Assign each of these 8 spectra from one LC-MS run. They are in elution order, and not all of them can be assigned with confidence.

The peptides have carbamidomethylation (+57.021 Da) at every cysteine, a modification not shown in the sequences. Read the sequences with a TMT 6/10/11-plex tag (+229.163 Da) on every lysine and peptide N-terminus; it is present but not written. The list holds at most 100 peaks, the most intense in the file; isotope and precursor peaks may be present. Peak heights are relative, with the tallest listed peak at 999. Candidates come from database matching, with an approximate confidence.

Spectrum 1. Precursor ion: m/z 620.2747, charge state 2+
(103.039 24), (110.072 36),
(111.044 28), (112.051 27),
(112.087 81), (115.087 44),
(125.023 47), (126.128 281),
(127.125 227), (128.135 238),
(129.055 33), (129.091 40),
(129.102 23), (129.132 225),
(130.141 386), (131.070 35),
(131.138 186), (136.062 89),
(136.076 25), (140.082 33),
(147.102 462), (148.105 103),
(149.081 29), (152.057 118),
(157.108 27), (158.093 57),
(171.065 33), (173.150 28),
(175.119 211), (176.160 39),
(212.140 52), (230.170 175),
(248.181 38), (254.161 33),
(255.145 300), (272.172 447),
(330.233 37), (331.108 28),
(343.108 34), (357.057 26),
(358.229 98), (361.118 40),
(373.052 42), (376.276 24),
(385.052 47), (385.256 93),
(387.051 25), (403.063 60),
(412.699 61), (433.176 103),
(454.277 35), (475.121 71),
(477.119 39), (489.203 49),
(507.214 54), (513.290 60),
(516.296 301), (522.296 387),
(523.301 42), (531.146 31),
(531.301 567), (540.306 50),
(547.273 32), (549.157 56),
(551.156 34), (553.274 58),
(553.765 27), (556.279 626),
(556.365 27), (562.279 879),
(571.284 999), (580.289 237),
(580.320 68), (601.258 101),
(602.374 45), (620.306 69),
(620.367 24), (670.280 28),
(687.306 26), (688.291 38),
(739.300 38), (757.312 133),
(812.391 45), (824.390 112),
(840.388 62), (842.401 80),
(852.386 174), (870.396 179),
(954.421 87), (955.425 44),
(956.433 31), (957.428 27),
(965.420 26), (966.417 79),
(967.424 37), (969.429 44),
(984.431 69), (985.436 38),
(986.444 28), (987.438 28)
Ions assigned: 571.284 (precursor-H3PO4²⁺), 272.172 (y2), 130.141 (reporter ion), 255.145 (y2-NH3), 126.128 (reporter ion), 128.135 (reporter ion), 127.125 (reporter ion), 129.132 (reporter ion), 175.119 (y1), 131.138 (reporter ion), 870.396 (b5-H3PO4), 230.170 (intact tag), 757.312 (b4-H3PO4), 601.258 (b2), 358.229 (b1), 385.256 (y3), 112.087 (Imm-R-NH3), 158.093 (y1-NH3), 688.291 (b3), 330.233 (a1), 454.277 (y4-H3PO4), 254.161 (y2-H2O), 670.280 (b3-H2O), 157.108 (y1-H2O), 136.076 (Imm-Y)
First choice: QY[+79.9663]SS[+79.9663]LPR
Confidence in the match: 0.95
Molecular formula: C45[13C]4H81N12[15N]O20P2 | Error: +3.9 ppm | Taxon: Homo sapiens | Measured neutral mass: 1238.535 Da

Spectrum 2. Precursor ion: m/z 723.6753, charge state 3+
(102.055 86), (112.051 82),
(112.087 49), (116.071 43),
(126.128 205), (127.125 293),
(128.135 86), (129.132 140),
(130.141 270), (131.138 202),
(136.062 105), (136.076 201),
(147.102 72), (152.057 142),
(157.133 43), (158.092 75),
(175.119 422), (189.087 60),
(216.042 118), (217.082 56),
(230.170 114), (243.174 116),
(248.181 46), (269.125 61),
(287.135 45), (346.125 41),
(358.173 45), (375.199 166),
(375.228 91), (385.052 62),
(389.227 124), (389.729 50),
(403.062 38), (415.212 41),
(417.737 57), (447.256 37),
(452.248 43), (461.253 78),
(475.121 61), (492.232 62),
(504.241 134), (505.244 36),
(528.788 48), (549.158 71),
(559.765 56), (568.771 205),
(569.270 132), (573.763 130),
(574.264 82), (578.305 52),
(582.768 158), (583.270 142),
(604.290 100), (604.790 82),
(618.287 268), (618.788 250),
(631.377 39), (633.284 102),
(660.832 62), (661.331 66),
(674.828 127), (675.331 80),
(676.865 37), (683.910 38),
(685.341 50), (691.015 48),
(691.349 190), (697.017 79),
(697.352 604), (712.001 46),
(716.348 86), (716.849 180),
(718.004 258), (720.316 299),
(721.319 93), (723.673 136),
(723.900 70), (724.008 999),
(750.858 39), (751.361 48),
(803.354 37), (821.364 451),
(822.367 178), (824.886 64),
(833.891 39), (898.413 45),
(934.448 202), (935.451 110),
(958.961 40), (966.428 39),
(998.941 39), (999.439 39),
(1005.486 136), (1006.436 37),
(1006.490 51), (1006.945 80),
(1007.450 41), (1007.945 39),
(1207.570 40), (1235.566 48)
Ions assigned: 821.364 (y7), 175.119 (y1), 720.316 (y6), 127.125 (reporter ion), 130.141 (reporter ion), 618.287 (b8²⁺), 718.004 (precursor-NH3³⁺), 618.788 (b8²⁺ M+1), 126.128 (reporter ion), 934.448 (y8), 131.138 (reporter ion), 136.076 (Imm-Y), 822.367 (y7 M+1), 375.199 (y3), 582.768 (b7²⁺), 583.270 (b7²⁺ M+1), 129.132 (reporter ion), 723.673 (precursor³⁺), 1005.486 (y9), 504.241 (y4), 573.763 (b7-H2O²⁺), 674.828 (b9²⁺), 389.227 (b4²⁺), 243.174 (b2²⁺), 230.170 (intact tag), 935.451 (y8 M+1), 633.284 (y5), 721.319 (y6 M+1), 102.055 (Imm-E), 128.135 (reporter ion), 716.348 (b10-H2O²⁺), 574.264 (b7-H2O²⁺ M+1), 675.331 (b9²⁺ M+1), 158.092 (y1-NH3), 492.232 (b6-H2O²⁺), 189.087 (internal TS), 417.737 (b5²⁺), 217.082 (internal SE), 1006.490 (y9 M+1), 389.729 (b4²⁺ M+1), 112.087 (Imm-R-NH3), 1235.566 (b8), 691.015 (precursor-H3PO4³⁺), 287.135 (y2-NH3), 358.173 (y3-NH3), 452.248 (b6-H3PO4²⁺), 346.125 (internal SEE), 1207.570 (a8), 631.377 (b3-NH3), 803.354 (y7-H2O), 505.244 (y4 M+1)
First choice: VRYEGS[+79.9663]YALTSEEAER
Confidence in the match: 0.65
Other contenders: VRYEGSY[+79.9663]ALTSEEAER (0.35)
These differ only in where the modification sits.
Taxon: Homo sapiens | Measured neutral mass: 2168.004 Da

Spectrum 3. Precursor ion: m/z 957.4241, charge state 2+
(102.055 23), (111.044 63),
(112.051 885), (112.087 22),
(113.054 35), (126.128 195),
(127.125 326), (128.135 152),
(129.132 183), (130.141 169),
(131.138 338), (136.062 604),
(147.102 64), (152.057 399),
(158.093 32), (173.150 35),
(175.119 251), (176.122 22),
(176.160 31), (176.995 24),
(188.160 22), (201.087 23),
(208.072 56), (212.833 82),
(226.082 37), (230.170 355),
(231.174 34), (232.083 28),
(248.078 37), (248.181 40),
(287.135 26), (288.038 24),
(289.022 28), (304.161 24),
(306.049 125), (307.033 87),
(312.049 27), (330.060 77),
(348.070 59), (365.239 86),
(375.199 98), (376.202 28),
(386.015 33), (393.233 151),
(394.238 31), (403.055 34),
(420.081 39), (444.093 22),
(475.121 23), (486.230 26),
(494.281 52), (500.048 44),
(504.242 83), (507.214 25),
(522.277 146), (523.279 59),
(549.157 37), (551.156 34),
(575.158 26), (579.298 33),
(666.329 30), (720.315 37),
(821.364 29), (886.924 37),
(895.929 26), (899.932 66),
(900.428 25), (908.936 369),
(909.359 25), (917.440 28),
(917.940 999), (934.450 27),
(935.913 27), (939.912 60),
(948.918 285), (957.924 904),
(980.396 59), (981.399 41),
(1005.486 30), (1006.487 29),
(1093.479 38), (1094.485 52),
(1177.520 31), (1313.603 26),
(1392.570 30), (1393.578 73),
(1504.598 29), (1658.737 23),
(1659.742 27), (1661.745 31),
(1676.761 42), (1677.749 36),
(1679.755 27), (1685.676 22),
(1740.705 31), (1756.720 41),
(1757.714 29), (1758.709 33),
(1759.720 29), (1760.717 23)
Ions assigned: 230.170 (intact tag), 131.138 (reporter ion), 127.125 (reporter ion), 948.918 (precursor-NH3²⁺), 175.119 (y1), 126.128 (reporter ion), 129.132 (reporter ion), 130.141 (reporter ion), 128.135 (reporter ion), 393.233 (b1), 522.277 (b2), 375.199 (y3), 365.239 (a1), 504.242 (y4), 980.396 (b6), 523.279 (b2 M+1), 494.281 (a2), 1094.485 (b7 M+1), 981.399 (b6 M+1), 1093.479 (b7), 720.315 (y6), 231.174 (intact tag M+1), 579.298 (b3), 158.093 (y1-NH3), 394.238 (b1 M+1), 1005.486 (y9), 1392.570 (y12), 666.329 (b4), 821.364 (y7), 1006.487 (y9 M+1), 376.202 (y3 M+1), 934.450 (y8), 287.135 (y2-NH3), 486.230 (y4-H2O), 909.359 (b5), 304.161 (y2), 102.055 (Imm-E), 112.087 (Imm-R-NH3), 176.122 (y1 M+1)
First choice: YEGSY[+79.9663]ALTSEEAER
Confidence in the match: 0.99
Molecular formula: C76[13C]4H122N18[15N]O33P | Error: +2.2 ppm | Taxon: Homo sapiens | Measured neutral mass: 1912.834 Da

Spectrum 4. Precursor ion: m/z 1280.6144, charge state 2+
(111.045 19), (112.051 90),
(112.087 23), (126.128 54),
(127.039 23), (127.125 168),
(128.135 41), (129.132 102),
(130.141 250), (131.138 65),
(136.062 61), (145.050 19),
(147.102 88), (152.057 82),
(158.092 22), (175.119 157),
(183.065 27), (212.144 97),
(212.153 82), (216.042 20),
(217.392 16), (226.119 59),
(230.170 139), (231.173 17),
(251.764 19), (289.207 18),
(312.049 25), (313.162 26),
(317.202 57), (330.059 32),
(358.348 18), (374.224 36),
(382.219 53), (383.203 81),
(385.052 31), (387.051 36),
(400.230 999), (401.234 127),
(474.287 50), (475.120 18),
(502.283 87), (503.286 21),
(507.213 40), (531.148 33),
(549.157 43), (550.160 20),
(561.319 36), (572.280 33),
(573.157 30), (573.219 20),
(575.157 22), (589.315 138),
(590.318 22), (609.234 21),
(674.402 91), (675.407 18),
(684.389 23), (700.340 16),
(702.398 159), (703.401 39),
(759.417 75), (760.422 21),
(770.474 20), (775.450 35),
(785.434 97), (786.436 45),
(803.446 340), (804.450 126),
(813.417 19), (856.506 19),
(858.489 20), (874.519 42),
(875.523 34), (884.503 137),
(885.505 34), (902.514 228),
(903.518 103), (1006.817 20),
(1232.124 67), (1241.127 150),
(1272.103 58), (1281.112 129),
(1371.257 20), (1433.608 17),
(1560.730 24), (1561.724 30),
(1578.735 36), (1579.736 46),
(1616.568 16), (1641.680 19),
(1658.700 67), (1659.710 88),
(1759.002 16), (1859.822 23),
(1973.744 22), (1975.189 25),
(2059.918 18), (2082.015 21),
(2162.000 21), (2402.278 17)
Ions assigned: 400.230 (y3), 803.446 (b6), 130.141 (reporter ion), 902.514 (b7), 127.125 (reporter ion), 702.398 (b5), 175.119 (y1), 230.170 (intact tag), 589.315 (b4), 884.503 (b7-H2O), 401.234 (y3 M+1), 804.450 (b6 M+1), 903.518 (b7 M+1), 129.132 (reporter ion), 785.434 (b6-H2O), 674.402 (a5), 1659.710 (y14 M+1), 502.283 (b3), 383.203 (y3-NH3), 1658.700 (y14), 131.138 (reporter ion), 226.119 (internal PQ), 1272.103 (precursor-NH3²⁺), 317.202 (b1), 126.128 (reporter ion), 382.219 (y3-H2O), 474.287 (a3), 786.436 (b6-H2O M+1), 874.519 (a7), 128.135 (reporter ion), 703.401 (b5 M+1), 561.319 (a4), 374.224 (b2), 775.450 (a6), 875.523 (a7 M+1), 885.505 (b7-H2O M+1), 572.280 (y5), 112.087 (Imm-R-NH3), 684.389 (b5-H2O), 590.318 (b4 M+1), 158.092 (y1-NH3), 503.286 (b3 M+1), 216.042 (Imm-Y(ph)), 1641.680 (y14-NH3), 813.417 (y7), 675.407 (a5 M+1), 289.207 (a1), 231.173 (intact tag M+1), 700.340 (y6)
First choice: SGQSLTVPESTY[+79.9663]TSIQGDPQR
Confidence in the match: 0.30
Other contenders: SGQSLTVPES[+79.9663]TYTSIQGDPQR (0.25); SGQSLTVPESTYTS[+79.9663]IQGDPQR (0.20); SGQSLTVPEST[+79.9663]YTSIQGDPQR (0.15)
These differ only in where the modification sits.
Taxon: Homo sapiens | Measured neutral mass: 2559.214 Da

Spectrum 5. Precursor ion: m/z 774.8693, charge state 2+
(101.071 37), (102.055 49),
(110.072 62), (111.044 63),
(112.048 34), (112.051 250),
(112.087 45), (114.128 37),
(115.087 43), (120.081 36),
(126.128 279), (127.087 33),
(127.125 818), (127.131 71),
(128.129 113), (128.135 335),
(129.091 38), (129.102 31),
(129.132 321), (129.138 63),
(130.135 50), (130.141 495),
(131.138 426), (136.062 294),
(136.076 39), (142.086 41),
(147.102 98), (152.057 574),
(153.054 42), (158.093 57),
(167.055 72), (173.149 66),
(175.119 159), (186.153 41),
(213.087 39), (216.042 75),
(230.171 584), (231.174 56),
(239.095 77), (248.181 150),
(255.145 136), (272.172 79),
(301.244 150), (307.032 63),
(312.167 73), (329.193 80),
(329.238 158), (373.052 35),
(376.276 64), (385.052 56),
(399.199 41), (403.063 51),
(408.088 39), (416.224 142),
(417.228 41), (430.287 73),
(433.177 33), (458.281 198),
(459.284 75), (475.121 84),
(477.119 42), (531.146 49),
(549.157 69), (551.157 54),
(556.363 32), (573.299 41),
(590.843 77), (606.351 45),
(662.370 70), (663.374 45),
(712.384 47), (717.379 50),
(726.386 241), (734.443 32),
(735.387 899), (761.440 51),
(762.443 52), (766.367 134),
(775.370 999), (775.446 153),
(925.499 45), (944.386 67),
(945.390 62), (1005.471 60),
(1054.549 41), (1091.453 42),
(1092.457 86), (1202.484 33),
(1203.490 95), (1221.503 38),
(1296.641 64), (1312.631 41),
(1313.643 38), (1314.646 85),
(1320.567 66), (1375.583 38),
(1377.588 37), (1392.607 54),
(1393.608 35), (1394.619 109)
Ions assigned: 127.125 (reporter ion), 230.171 (intact tag), 130.141 (reporter ion), 131.138 (reporter ion), 128.135 (reporter ion), 129.132 (reporter ion), 126.128 (reporter ion), 458.281 (b2), 175.119 (y1), 329.238 (b1), 301.244 (a1), 416.224 (y4), 255.145 (y2-NH3), 128.129 (reporter ion), 329.193 (y3), 272.172 (y2), 459.284 (b2 M+1), 216.042 (Imm-Y(ph)), 312.167 (y3-NH3), 430.287 (a2), 127.131 (reporter ion), 662.370 (b4), 944.386 (y8), 129.138 (reporter ion), 945.390 (y8 M+1), 158.093 (y1-NH3), 231.174 (intact tag M+1), 761.440 (b5), 130.135 (reporter ion), 102.055 (Imm-E), 663.374 (b4 M+1), 112.087 (Imm-R-NH3), 1091.453 (y9), 417.228 (y4 M+1), 399.199 (y4-NH3), 136.076 (Imm-Y), 120.081 (Imm-F), 1202.484 (y10-H2O)
First choice: VEFGVY[+79.9663]ESGPR
Confidence in the match: 0.99
Molecular formula: C64[13C]4H103N15[15N]O23P | Error: +1.1 ppm | Taxon: Homo sapiens | Measured neutral mass: 1547.724 Da

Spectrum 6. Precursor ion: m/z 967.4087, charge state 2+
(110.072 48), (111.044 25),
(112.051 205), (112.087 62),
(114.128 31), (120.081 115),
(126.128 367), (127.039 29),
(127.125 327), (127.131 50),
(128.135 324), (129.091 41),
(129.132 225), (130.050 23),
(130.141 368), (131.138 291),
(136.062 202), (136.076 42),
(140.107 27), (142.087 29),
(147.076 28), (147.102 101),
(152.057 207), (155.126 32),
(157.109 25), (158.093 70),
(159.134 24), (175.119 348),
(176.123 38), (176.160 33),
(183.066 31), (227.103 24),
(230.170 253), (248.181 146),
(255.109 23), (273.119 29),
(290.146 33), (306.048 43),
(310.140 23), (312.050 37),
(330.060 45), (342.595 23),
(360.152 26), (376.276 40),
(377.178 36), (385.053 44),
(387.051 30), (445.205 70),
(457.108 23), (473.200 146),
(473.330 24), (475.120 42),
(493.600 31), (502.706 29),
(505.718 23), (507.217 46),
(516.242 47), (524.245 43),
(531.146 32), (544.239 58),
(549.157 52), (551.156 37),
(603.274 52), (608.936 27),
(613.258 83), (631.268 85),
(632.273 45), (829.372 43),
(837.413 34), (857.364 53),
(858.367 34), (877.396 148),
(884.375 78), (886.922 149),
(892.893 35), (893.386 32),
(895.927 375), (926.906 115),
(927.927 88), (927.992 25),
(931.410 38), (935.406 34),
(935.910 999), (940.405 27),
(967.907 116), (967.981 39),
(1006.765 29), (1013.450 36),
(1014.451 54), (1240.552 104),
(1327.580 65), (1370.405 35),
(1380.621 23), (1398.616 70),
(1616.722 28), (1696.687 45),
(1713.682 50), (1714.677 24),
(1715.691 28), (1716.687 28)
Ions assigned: 130.141 (reporter ion), 126.128 (reporter ion), 175.119 (y1), 127.125 (reporter ion), 128.135 (reporter ion), 131.138 (reporter ion), 230.170 (intact tag), 129.132 (reporter ion), 473.200 (b1), 120.081 (Imm-F), 631.268 (b3), 613.258 (b3-H2O), 445.205 (a1), 158.093 (y1-NH3), 112.087 (Imm-R-NH3), 544.239 (b2), 857.364 (b5), 603.274 (a3), 127.131 (reporter ion), 516.242 (a2), 507.217 (y4-NH3), 632.273 (b3 M+1), 524.245 (y4), 829.372 (a5), 136.076 (Imm-Y), 176.123 (y1 M+1), 377.178 (y3), 1013.450 (y8-CH4SO), 935.406 (precursor-CH4SO²⁺), 858.367 (b5 M+1), 290.146 (y2), 273.119 (y2-NH3), 940.405 (b6-CH4SO), 360.152 (y3-NH3), 157.109 (y1-H2O)
First choice: Y[+79.9663]ASPEM[+15.9949]CFVFSDR
Confidence in the match: 0.99
Molecular formula: C79[13C]4H122N18[15N]O28PS2 | Error: +2.0 ppm | Taxon: Homo sapiens | Measured neutral mass: 1932.803 Da

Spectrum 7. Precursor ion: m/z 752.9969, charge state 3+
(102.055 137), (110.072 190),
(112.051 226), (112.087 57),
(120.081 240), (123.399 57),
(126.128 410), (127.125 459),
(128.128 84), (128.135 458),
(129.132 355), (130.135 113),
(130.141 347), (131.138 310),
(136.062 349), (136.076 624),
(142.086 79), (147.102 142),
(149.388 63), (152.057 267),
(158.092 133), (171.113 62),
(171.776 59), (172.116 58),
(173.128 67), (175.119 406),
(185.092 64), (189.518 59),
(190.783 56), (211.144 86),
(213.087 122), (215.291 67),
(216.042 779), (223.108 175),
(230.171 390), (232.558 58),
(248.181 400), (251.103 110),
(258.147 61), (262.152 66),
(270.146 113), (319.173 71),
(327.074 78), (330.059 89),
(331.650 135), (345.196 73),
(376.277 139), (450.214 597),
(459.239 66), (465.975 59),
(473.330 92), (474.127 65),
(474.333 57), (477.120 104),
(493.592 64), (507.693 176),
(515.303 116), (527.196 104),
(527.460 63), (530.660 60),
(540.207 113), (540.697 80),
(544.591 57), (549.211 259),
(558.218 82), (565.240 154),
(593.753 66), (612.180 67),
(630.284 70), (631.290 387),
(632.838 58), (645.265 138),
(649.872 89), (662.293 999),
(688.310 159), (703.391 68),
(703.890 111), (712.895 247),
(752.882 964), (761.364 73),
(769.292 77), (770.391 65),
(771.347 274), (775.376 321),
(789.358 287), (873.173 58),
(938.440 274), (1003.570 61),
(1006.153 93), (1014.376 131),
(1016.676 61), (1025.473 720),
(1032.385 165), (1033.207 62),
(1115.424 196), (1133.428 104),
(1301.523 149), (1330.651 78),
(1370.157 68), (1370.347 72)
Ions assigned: 662.293 (y6), 216.042 (Imm-Y(ph)), 1025.473 (y9), 136.076 (Imm-Y), 450.214 (y4), 127.125 (reporter ion), 128.135 (reporter ion), 126.128 (reporter ion), 175.119 (y1), 230.171 (intact tag), 631.290 (b4), 129.132 (reporter ion), 130.141 (reporter ion), 775.376 (y7), 131.138 (reporter ion), 789.358 (b6), 938.440 (y8), 771.347 (b6-H2O), 1115.424 (b8-H2O), 223.108 (internal SY-CO), 1032.385 (b7), 688.310 (b5), 565.240 (y5), 1301.523 (b10-H2O), 645.265 (y6-NH3), 331.650 (y6²⁺), 158.092 (y1-NH3), 1014.376 (b7-H2O), 213.087 (internal PD), 130.135 (reporter ion), 251.103 (internal SY), 1133.428 (b8), 211.144 (internal LP), 128.128 (reporter ion), 761.364 (a6), 345.196 (b1), 319.173 (y3), 459.239 (b2), 185.092 (internal PD-CO), 112.087 (Imm-R-NH3)
First choice: DNGDGTY[+79.9663]TVSYLPDMSGR
Confidence in the match: 0.99
Molecular formula: C89[13C]4H143N23[15N]O37PS | Error: +3.5 ppm | Taxon: Homo sapiens | Measured neutral mass: 2255.969 Da

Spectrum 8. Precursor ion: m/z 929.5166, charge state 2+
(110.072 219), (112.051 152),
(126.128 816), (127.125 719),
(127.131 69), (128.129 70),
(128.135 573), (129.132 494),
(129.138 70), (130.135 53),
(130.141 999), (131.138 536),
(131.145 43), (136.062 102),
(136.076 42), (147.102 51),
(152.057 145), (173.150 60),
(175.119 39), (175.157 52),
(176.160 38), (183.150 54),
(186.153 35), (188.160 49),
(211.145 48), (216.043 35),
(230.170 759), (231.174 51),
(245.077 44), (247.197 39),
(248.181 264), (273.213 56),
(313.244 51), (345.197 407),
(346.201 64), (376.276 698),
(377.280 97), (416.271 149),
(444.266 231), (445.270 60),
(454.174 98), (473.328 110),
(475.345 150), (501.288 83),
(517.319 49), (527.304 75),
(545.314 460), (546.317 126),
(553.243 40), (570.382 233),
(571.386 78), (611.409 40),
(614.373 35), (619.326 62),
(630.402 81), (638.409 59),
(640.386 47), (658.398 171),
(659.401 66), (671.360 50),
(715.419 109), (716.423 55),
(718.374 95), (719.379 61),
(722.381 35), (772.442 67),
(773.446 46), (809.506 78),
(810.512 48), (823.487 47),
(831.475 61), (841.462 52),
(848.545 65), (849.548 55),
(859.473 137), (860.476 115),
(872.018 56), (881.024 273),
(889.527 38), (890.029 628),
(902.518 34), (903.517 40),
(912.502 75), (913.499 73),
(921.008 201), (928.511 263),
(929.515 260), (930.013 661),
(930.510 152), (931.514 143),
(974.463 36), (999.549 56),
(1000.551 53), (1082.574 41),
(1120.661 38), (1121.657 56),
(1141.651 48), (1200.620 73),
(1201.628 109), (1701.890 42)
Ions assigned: 130.141 (reporter ion), 126.128 (reporter ion), 230.170 (intact tag), 127.125 (reporter ion), 376.276 (y1), 128.135 (reporter ion), 131.138 (reporter ion), 129.132 (reporter ion), 545.314 (b3), 345.197 (b1), 929.515 (precursor²⁺), 444.266 (b2), 658.398 (b4), 475.345 (y2), 416.271 (a2), 859.473 (b7), 546.317 (b3 M+1), 860.476 (b7 M+1), 715.419 (b5), 454.174 (internal PIY[+79.9663]), 377.280 (y1 M+1), 718.374 (y3), 630.402 (a4), 912.502 (b8-H2O), 527.304 (b3-H2O), 913.499 (b8-H2O M+1), 1200.620 (y9), 129.138 (reporter ion), 128.129 (reporter ion), 127.131 (reporter ion), 772.442 (b6), 659.401 (b4 M+1), 346.201 (b1 M+1), 719.379 (y3 M+1), 831.475 (a7), 445.270 (b2 M+1), 999.549 (y6), 716.423 (b5 M+1), 130.135 (reporter ion), 1000.551 (y6 M+1), 841.462 (b7-H2O), 231.174 (intact tag M+1), 517.319 (a3), 640.386 (b4-H2O), 773.446 (b6 M+1), 131.145 (reporter ion), 136.076 (Imm-Y), 553.243 (internal PIY[+79.9663]V), 216.043 (Imm-Y(ph))
First choice: DVTIGGSAPIY[+79.9663]VK
Confidence in the match: 0.99
Molecular formula: C76[13C]8H139N16[15N]2O26P | Error: +7.1 ppm | Taxon: Homo sapiens | Measured neutral mass: 1857.019 Da

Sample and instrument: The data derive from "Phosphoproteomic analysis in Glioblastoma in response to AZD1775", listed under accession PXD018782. The biological source of the sample is Homo sapiens. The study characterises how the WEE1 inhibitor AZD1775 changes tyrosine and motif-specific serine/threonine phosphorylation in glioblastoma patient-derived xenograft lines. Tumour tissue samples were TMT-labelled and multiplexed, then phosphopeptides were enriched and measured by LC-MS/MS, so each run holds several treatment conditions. The digest was prepared with trypsin. Fragment ions were generated by HCD.